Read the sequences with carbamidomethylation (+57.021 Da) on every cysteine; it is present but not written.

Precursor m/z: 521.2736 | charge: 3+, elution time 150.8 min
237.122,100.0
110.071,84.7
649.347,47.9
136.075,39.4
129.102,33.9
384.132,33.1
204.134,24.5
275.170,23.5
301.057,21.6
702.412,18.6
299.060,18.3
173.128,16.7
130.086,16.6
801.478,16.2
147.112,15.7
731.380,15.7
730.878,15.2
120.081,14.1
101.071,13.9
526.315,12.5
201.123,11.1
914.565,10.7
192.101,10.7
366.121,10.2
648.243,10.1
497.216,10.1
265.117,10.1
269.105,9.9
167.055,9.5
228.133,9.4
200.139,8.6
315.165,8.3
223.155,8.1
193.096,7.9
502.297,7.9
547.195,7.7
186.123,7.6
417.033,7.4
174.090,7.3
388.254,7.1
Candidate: TYDMHIVSLNIAGK
ID confidence: 99%
Next best: n/a
PTMs: none
Molecular formula: C69H112N18O21S
Mass error: +1.3 ppm
Matched intensity: 83%
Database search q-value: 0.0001
Neutral mass: 1560.799 Da
Order taken from the database: D3-M4, S8-L9
Peak identities:
mz,ion
147.112,y1
204.134,y2
275.170,y3
388.254,y4
502.297,y5
702.412,y7
801.478,y8
914.565,y9
526.315,y10++
649.347,y12++
730.878,y13++
265.117,b2
648.243,b5
129.102,y1-H2O
130.086,y1-NH3
186.123,y2-H2O
237.122,a2
173.128,internal SL-CO
200.139,internal LN-CO
201.123,internal SL
228.133,internal LN
269.105,internal MH
315.165,internal SLN
384.132,internal DMH
497.216,internal DMHI
547.195,internal YDMH
110.071,imm. H
136.075,imm. Y
731.380,y13++ M+1

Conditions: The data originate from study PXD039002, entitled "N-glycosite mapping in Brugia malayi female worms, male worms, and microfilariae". Organism of origin: Brugia malayi. Conditions of this sample: material: whole worms; time: adult male; treatment: PNGase F deglycosylation in 18O water; extract: total tryptic peptides (no enrichment). Cleavage enzyme: trypsin. The instrument was Q Exactive.